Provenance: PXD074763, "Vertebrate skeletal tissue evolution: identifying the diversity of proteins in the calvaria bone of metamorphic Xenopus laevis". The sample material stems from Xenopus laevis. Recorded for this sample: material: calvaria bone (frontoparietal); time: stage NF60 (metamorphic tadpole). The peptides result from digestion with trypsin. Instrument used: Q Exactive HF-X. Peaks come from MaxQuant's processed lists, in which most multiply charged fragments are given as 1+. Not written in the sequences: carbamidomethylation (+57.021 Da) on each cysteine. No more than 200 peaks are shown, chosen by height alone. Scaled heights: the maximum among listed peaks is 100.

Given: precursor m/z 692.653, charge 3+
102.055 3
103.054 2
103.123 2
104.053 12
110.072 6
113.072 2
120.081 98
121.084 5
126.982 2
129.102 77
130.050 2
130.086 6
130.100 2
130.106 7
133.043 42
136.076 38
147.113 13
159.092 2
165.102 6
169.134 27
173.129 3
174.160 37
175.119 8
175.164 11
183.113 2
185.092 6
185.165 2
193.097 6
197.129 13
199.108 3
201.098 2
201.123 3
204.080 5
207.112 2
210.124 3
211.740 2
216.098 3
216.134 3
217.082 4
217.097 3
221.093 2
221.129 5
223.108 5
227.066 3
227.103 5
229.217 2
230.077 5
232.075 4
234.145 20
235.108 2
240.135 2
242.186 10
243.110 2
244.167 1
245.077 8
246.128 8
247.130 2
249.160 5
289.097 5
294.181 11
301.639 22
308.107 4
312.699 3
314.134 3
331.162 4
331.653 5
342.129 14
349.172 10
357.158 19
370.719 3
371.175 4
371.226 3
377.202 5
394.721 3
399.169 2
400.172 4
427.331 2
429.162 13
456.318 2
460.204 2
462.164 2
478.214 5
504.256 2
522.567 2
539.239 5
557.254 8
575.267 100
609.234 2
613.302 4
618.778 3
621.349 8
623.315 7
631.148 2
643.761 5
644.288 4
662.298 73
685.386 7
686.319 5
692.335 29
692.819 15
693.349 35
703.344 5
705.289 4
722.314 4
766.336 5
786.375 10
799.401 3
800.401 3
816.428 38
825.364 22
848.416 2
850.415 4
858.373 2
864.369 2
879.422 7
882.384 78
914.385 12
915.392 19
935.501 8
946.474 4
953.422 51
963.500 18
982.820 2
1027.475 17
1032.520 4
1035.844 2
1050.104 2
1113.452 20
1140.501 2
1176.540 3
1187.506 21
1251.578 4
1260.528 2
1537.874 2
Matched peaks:
* 147.113 = y1 +K
* 234.145 = y2 +S
* 349.172 = y3 +D
* 478.214 = y4 +E
* 575.267 = y5 +P
* 662.298 = y6 +S
* 331.653 = y6^2
* 825.364 = y7 +Y
* 882.384 = y8 +G
* 953.422 = y9 +A
* 1113.452 = y10 +C
* 1260.528 = y11 +F
* 242.186 = b2 +IK
* 456.318 = b4 +IT
* 685.386 = b6 +DN
* 816.428 = b7 +M
* 963.500 = b8 +F
* 1251.578 = b11 +CAG
* 129.102 = y1-18
* 130.086 = y1-17
* 216.134 = y2-18
* 331.162 = y3-18
* 460.204 = y4-18
* 557.254 = y5-18
* 644.288 = y6-18
* 864.369 = y8-18
* 169.134 = b3-18^2
* 799.401 = b7-17
* 946.474 = b8-17
* 935.501 = a8
* 185.092 = int(SP)
* 193.097 = int(GY-28)
* 199.108 = int(PE-28)
* 204.080 = int(CA-28)
* 217.082 = int(TD)
* 221.093 = int(GY)
* 227.066 = int(ED-18)
* 227.103 = int(PE)
* 230.077 = int(DN)
* 232.075 = int(CA)
* 245.077 = int(ED)
* 289.097 = int(CAG)
* 308.107 = int(FC)
* 314.134 = int(SPE)
* 342.129 = int(PED)
* 429.162 = int(SPED)
* 462.164 = int(TDNM)
* 102.055 = imm E
* 104.053 = imm M
* 120.081 = imm F
* 133.043 = imm C(cam)
* 136.076 = imm Y
* 121.084 = imm F iso1
Ranked matches:
1. IKITDNMFCAGYSPEDSK (confidence 99%)
PTMs: only the fixed ones
Molecular formula: C89H138N22O31S2
Intensity explained: 65%
Observed mass: 2074.937 Da
Order not shown by the fragments: I1-K2, I3-T4, D5-N6